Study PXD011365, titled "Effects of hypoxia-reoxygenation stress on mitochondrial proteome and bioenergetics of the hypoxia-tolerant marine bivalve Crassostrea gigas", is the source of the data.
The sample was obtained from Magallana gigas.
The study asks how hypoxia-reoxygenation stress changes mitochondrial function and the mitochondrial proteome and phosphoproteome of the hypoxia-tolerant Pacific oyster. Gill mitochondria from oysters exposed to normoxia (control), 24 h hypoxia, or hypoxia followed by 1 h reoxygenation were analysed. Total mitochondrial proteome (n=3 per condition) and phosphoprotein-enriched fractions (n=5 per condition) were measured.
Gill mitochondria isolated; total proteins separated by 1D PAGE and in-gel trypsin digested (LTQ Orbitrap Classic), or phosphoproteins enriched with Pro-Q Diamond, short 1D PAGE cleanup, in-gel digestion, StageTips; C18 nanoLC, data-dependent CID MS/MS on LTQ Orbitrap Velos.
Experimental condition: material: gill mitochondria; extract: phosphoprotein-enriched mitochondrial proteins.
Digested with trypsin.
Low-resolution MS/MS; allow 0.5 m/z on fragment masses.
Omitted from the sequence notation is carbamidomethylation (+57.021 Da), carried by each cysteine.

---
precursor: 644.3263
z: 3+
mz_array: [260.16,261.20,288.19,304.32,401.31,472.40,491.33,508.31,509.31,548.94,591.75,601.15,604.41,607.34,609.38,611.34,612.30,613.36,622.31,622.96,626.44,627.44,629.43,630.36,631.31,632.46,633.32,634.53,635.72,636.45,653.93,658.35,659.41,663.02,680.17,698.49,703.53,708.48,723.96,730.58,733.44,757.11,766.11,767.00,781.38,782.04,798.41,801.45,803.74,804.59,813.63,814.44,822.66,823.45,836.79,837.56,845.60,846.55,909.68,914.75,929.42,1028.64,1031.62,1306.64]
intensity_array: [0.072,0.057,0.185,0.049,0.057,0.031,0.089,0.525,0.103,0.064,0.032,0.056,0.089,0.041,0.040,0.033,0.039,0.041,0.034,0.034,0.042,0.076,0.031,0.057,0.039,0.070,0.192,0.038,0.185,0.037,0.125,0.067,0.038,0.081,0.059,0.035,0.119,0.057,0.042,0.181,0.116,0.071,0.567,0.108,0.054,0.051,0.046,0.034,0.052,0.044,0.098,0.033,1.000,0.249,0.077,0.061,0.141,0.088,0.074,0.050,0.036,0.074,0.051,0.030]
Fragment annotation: 508.31 (y4), 607.34 (y5), 304.32 (y5^2), 708.48 (y6), 622.31 (y10^2), 730.58 (y12^2), 766.11 (y13^2), 822.66 (y14^2), 288.19 (b2), 401.31 (b3), 472.40 (b4), 612.30 (b10^2), 663.02 (b11^2), 491.33 (y4-NH3), 813.63 (y14-H2O^2), 1306.64 (b11-H2O), 653.93 (b11-H2O^2), 703.53 (b12-H2O^2), 260.16 (a2), 509.31 (y4 iso1)
Rank 1: TWIATDDKYETVPHVR
Reliability: confident
Mods: none | Chemical formula: C87H131N23O27 | Calculated monoisotopic mass: 1929.9585 Da | Intensity explained: 54% | Precursor neutral mass: 1929.957 Da